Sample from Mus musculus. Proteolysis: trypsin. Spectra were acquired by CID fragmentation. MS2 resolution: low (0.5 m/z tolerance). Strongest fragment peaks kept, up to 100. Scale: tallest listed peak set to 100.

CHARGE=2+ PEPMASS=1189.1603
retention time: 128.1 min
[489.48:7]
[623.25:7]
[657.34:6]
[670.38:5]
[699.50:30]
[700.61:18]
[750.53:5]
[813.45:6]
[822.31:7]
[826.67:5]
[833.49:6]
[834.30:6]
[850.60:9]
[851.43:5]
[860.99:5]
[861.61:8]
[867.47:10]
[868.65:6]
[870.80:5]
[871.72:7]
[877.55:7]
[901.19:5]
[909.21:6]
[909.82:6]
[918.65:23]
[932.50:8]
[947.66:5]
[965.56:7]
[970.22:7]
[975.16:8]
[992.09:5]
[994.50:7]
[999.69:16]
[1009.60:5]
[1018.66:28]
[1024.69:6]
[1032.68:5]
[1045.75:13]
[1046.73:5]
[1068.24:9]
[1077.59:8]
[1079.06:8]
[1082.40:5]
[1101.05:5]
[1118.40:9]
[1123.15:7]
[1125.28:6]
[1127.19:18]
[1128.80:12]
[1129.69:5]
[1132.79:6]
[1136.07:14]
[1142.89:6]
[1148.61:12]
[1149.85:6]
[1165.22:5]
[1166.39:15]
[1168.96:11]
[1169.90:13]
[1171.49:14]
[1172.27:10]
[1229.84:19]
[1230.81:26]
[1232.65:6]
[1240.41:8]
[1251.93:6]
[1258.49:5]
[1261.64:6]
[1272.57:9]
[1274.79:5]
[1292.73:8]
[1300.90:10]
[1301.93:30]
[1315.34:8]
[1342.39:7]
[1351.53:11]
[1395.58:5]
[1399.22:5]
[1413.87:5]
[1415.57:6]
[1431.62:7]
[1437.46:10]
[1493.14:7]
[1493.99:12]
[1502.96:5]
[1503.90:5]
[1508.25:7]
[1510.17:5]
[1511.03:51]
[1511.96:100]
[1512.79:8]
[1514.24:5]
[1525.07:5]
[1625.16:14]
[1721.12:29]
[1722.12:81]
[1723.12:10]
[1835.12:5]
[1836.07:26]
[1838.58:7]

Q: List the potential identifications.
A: NEVSLNPLPLATEEGNPLLK[TMT6plex] [99%]

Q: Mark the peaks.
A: {"489.48": "y2", "657.34": "b6", "699.50": "y4", "700.61": "y4 13C", "813.45": "y5", "850.60": "b8-17", "851.43": "b8-17 13C", "867.47": "b8", "868.65": "b8 13C", "870.80": "y6", "947.66": "b9-17", "999.69": "y7", "1077.59": "b10", "1128.80": "y8", "1129.69": "y8 13C", "1148.61": "b11", "1229.84": "y9", "1300.90": "y10", "1413.87": "y11", "1493.99": "y12-17", "1511.03": "y12", "1721.12": "y14", "1835.12": "y15"}

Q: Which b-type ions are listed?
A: b6, b8, b10 and b11.

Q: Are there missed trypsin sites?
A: No.

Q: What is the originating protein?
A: Neutral amino acid transporter B(0) (Slc1a5, P51912), residues 515 to 534.